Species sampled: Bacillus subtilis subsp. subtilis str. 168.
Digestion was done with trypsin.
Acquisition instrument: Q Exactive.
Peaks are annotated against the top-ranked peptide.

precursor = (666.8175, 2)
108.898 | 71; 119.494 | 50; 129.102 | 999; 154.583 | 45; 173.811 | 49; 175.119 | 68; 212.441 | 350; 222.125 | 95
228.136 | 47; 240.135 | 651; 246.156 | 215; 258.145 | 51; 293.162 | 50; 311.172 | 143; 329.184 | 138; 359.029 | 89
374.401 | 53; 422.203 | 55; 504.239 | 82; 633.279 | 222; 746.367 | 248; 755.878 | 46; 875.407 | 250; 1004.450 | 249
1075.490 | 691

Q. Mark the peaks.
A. 175.119 -> y1; 240.135 -> b2-H2O; 246.156 -> y2; 258.145 -> b2; 311.172 -> b3-H2O; 329.184 -> b3; 504.239 -> y4; 633.279 -> y5; 746.367 -> y6; 875.407 -> y7; 1004.450 -> y8; 1075.490 -> y9

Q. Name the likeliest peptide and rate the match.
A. EKAEEIEEEAR
Probability: 0.99

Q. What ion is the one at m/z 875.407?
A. The identity of the m/z 875.407 peak is y7: the last 7 residues (EIEEEAR), charge 1+.